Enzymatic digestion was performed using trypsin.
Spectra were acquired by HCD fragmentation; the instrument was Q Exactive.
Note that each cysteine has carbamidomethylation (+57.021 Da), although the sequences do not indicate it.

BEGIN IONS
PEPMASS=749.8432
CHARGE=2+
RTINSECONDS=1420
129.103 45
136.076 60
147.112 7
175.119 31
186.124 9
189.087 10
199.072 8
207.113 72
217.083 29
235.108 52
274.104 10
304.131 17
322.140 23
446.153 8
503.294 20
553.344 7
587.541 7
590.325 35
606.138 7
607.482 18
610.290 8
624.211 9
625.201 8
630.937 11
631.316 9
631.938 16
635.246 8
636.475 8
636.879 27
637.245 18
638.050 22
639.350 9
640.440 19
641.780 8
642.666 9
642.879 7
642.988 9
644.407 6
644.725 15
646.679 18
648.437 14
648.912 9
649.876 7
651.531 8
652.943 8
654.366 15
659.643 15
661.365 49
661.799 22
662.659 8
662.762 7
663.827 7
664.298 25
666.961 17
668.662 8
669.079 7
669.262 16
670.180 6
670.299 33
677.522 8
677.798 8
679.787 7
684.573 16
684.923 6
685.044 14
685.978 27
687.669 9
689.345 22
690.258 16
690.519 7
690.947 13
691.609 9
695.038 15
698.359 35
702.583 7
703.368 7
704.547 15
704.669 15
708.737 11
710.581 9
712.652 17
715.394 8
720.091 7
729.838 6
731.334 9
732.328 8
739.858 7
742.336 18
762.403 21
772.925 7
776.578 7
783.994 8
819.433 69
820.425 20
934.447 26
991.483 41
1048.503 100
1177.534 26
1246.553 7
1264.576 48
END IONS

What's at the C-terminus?
Arginine [R].

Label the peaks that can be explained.
y1 +R = 175.119, y4 +SQI = 503.294, y5 +S = 590.325, y6 +A = 661.365, y8 +GT = 819.433, y10 +GD = 991.483, y11 +G = 1048.503, y13 +SE = 1264.576, b2 +AY = 235.108, b3 +S = 322.140, b3-18 = 304.131, a2 = 207.113, int. SE-28 = 189.087, int. SE-18 = 199.072, int. SE = 217.083, int. SEG = 274.104, imm. Y = 136.076

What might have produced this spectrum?
AYSEGGDGTASSQIR
Match confidence: 0.99
Alternative assignments: none close

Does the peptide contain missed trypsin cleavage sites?
It has none.

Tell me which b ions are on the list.
b2 and b3.